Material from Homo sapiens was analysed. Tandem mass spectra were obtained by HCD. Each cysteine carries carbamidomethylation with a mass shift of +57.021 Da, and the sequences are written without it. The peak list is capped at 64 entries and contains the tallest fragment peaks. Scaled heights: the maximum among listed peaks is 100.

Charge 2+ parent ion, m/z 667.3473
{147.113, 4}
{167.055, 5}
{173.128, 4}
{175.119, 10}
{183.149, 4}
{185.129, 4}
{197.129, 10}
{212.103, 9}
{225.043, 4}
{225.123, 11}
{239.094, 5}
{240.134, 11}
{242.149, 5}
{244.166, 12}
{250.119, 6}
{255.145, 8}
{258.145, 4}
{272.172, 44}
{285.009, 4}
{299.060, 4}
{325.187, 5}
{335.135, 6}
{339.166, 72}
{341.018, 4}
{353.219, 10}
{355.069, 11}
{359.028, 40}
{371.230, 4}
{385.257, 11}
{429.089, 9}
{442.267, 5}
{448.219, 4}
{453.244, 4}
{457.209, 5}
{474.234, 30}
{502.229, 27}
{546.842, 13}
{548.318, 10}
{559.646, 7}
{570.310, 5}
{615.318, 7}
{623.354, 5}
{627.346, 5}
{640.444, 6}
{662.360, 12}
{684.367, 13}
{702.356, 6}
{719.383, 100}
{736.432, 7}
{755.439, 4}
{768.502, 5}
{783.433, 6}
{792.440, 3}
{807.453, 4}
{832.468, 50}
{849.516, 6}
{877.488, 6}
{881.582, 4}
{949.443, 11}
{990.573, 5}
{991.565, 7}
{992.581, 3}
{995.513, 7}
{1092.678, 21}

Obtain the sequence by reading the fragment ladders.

Precursor m/z = 667.3473, charge = 2+, neutral mass = 1332.680 Da.

y series, C-terminal end first, starting from the mass of water plus a proton (19.018):
y1 175.119: +156.101 = R
y2 272.172: +97.053 = P
y3 385.257: +113.085 = L/I
y4 548.318: +163.061 = Y
y5 662.360: +114.042 = N
y6 719.383: +57.023 = G
y7 832.468: +113.085 = L/I
Subtracting the last y ion from MH+: 501.22 = an unassigned stretch

b ions read from the N-terminal end; the starting point is a proton (1.007):
b ion 225.123: +224.116 = an unassigned stretch
b ion 339.166: +114.043 = N
b ion 502.229: +163.063 = Y
b ion 615.318: +113.089 = L/I
b ion 949.443: +334.125 = an unassigned stretch
What is left from the last b ion to MH+ less water: 366.23 = an unassigned stretch

That gives (224.116 Da)NYLGNYLPR; these steps do not settle the rest. L is written for L/I.

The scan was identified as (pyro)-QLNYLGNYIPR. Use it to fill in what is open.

(pyro)-QL weighs 224.116, for the gap of 224.116.
Total: 1332.683 Da calculated, 1332.680 Da from the precursor.

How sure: 0.99
Assigned peaks: y1 at 175.119 | a2 at 197.129 | b2 at 225.123 | y2-NH3 at 255.145 | y2 at 272.172 | int(GNY) at 335.135 | b3 at 339.166 | y3 at 385.257 | int(NYLG) at 448.219 | a4 at 474.234 | b4 at 502.229 | y4 at 548.318 | b5 at 615.318 | y5 at 662.360 | y6-NH3 at 702.356 | y6 at 719.383 | y7 at 832.468 | b8 at 949.443